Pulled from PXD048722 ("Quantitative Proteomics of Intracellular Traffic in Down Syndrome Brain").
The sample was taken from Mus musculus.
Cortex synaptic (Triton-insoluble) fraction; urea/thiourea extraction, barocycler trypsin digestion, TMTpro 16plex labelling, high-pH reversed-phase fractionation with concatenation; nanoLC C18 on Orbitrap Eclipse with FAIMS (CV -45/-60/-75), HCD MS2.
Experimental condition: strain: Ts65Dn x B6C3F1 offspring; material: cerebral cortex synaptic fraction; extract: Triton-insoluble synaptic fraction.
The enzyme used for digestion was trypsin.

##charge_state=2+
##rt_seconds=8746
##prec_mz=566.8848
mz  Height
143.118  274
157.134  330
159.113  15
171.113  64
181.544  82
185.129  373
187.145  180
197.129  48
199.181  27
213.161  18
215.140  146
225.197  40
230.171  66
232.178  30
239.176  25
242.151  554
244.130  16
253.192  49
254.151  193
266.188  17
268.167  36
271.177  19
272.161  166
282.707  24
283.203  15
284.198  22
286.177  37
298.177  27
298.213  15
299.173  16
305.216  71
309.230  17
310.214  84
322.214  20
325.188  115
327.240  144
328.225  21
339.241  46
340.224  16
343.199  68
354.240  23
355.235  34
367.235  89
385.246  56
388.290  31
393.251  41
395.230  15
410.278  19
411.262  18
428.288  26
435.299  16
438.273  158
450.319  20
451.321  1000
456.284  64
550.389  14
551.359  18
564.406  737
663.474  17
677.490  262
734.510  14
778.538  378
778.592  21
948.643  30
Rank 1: ALGITLIK[TMTpro] (0.99)
PTMs: a TMTpro tag on K8 | Formula: C47[13C]7H98N10[15N]2O13 | Calculated monoisotopic mass: 1131.7552 Da | Mass error: -0.1 ppm | Matched intensity: 82% | Backbone bonds with an ion: 6 of 7 | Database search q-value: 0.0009 | Protein: Glycerol-3-phosphate dehydrogenase 1-like protein (Gpd1l, Q3ULJ0) | Residues: 115-122 | Protein's organism: Mus musculus | Measured neutral mass: 1131.755 Da | Order not shown by the fragments: A1-L2
Peak annotations: internal-LG-CO (143.12) | a2 (157.13) | internal-LG (171.11) | b2 (185.13) | internal-IT-CO (187.15) | internal-IT-H2O (197.13) | internal-IT (215.14) | b3 (242.15) | internal-GIT-H2O (254.15) | internal-GIT (272.16) | internal-LGI (284.20) | tag ion (305.22) | internal-ITL-H2O (310.21) | a4 (327.24) | internal-ITL (328.23) | b4 (355.24) | internal-LGIT (385.25) | a5 (428.29) | b5-H2O (438.27) | y1 (451.32) | b5 (456.28) | b6-H2O (551.36) | y2 (564.41) | y3 (677.49) | y4 (778.54) | y6 (948.64)